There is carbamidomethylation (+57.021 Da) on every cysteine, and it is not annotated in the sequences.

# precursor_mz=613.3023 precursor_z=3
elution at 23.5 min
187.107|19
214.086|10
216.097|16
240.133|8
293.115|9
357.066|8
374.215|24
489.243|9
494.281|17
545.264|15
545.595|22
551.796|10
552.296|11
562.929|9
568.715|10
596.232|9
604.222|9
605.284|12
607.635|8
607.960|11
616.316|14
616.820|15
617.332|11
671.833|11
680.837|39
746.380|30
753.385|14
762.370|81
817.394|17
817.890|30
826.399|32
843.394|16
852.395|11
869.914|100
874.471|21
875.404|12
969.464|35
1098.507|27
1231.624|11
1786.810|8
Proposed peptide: VSQYEEDIKEKDAQR (99%)
Calculated monoisotopic mass: 1836.8854 Da
Precursor error: -0.2 ppm
Matched intensity: 67%
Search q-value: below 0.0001
Source protein: Putative rab guanyl-nucleotide exchange factor (CTHT_0000130, G0RXR6)
Species: Chaetomium thermophilum
Measured neutral mass: 1836.885 Da
Annotation:
mz,ion
187.107,b2
216.097,int SQ
293.115,int YE
374.215,y3
489.243,y4
494.281,y8²⁺
551.796,y9²⁺
552.296,y9²⁺ isotope
616.316,y10²⁺
616.820,y10²⁺ isotope
617.332,y5
671.833,y11-H2O²⁺
680.837,y11²⁺
746.380,y6
762.370,y12²⁺
817.394,y13-H2O²⁺
817.890,y13-NH3²⁺
826.399,y13²⁺
869.914,y14²⁺
874.471,y7
1231.624,y10

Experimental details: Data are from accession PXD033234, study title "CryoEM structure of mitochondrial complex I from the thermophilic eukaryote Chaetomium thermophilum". Biological source: Thermochaetoides thermophila. Purified complex I reduced with TCEP, alkylated with IAA, digested on S-Trap, C18 desalted; nanoLC on 50 cm C18 column, 45 min gradient, Orbitrap Fusion Lumos data-dependent HCD. Recorded for this sample: material: purified mitochondrial complex I. Proteins were subjected to digestion with trypsin. Fragmentation by HCD; spectra measured on Orbitrap Fusion Lumos.